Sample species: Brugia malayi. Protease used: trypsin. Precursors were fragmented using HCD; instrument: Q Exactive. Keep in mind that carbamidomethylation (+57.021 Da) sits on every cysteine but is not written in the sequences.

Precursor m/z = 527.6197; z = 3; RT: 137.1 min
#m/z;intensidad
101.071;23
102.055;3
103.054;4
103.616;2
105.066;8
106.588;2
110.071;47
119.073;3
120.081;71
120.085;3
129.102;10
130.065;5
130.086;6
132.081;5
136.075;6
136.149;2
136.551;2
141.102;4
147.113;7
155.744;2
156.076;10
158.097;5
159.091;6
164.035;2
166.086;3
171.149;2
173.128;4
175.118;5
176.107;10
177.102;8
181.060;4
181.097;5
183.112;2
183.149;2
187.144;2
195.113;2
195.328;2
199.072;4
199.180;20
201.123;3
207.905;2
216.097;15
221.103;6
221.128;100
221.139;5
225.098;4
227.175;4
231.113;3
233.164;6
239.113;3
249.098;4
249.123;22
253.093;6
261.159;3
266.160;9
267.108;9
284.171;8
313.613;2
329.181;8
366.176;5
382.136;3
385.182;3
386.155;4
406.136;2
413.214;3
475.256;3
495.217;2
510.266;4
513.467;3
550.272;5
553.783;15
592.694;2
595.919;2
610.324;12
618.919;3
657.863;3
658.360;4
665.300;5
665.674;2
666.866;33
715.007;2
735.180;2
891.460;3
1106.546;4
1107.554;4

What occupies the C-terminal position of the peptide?
Lysine (K)

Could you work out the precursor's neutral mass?
M = (m/z − 1.00728) × 3 = 1579.837 Da.

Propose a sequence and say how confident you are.
TFLISQLLDHEHK (0.99)

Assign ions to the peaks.
a2 (221.128), Imm-F (120.081), Imm-H (110.071), y11++ (666.866), Imm-Q (101.071), b2 (249.123), internal LI-CO (199.180), y9++ (553.783), internal SQ (216.097), y10++ (610.324), y1-H2O (129.102), y2-H2O (266.160), internal HE (267.108), internal ISQ (329.181), y2 (284.171), y1 (147.113), y1-NH3 (130.086), internal DH (253.093), internal FL-CO (233.164), internal LDH (366.176), y5 (665.300), y4 (550.272), y11-H2O++ M+1 (658.360), internal DH-CO (225.098), internal LI (227.175), internal HE-H2O (249.098), internal IS-CO (173.128), y8++ (510.266), internal IS (201.123), internal FL (261.159), Imm-E (102.055), internal DHE (382.136), b2-H2O (231.113), y7 (891.460), y11-H2O++ (657.863), y3 (413.214), internal HE-CO (239.113), internal LDHE (495.217), internal IS-H2O (183.112)

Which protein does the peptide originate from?
Ammonium Transporter Family protein (Bm3199, A0A4E9FXL6), residues 275 to 287; the same sequence is also encoded elsewhere (other genes: 1).

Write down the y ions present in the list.
y1, y2, y3, y4, y5, y7, y8, y9, y10 and y11.

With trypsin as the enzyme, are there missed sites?
None were missed.

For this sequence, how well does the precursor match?
By calculation the m/z is 527.6192, which means an error of +0.9 ppm.